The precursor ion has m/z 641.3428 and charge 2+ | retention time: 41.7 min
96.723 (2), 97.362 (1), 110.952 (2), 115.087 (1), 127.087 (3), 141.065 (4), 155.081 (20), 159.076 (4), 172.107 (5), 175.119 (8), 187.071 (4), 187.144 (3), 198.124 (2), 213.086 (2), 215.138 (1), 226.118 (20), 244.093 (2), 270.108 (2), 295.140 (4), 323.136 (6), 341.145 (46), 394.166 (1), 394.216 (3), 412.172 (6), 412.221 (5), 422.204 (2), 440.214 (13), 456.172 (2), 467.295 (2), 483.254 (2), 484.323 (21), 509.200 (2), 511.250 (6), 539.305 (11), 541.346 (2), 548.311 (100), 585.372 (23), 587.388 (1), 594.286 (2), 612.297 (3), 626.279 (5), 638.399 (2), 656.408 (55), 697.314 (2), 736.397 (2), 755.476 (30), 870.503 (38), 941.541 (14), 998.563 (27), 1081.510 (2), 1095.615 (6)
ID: ADPGADVATPVLR, secure
PTMs: none
Mass error: -1.1 ppm
Protein's organism: Paracoccus denitrificans
Neutral mass: 1280.671 Da
Order not shown by the fragments: A1-D2, P10-L12
Annotation:
- 127.087: int. PG-28
- 155.081: int. PG
- 159.076: a2
- 175.119: y1
- 187.071: b2
- 213.086: int. DP
- 226.118: int. PGA
- 244.093: int. GAD
- 270.108: int. DPG
- 323.136: b4-18
- 341.145: b4
- 440.214: int. PGADV
- 467.295: y4-17
- 484.323: y4
- 509.200: b6-18
- 511.250: int. PGADVA
- 539.305: y11-18^2+
- 548.311: y11^2+
- 585.372: y5
- 626.279: b7
- 638.399: y6-18
- 656.408: y6
- 697.314: b8
- 755.476: y7
- 870.503: y8
- 941.541: y9
- 998.563: y10
- 1095.615: y11

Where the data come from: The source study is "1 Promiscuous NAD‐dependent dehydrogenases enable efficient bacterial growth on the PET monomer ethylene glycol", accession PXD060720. The sample derives from Paracoccus denitrificans SD1. Experimental condition: material: cells. The protease used was trypsin. Tandem mass spectra were obtained on Orbitrap Exploris 480 by means of HCD fragmentation.